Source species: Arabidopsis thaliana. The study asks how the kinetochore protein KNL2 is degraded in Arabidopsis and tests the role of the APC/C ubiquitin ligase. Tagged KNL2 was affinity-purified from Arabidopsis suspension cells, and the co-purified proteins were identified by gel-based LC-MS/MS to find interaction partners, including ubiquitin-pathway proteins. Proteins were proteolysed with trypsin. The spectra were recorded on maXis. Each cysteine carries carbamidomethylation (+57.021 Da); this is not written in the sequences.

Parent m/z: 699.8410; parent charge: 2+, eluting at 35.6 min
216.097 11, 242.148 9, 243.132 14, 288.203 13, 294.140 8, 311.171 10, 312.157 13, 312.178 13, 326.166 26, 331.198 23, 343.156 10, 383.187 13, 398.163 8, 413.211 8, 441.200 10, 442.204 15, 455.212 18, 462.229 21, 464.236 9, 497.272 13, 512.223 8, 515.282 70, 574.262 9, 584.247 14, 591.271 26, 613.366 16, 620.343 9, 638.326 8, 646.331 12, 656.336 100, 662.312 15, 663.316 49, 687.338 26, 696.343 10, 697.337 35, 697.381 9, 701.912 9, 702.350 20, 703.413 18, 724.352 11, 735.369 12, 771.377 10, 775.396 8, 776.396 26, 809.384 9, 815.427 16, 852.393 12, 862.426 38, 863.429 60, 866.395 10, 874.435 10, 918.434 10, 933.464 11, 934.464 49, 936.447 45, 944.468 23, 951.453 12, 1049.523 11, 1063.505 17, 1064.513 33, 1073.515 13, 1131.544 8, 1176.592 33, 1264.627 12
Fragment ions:
515.282 → y5
815.427 → y8
944.468 → y9
1073.515 → y10
326.166 → b3
455.212 → b4
584.247 → b5
866.395 → b8-H2O
Peptide call: DPLEENSVPN[Deamidated]GVK (0.60)
Precursor neutral mass: 1397.667 Da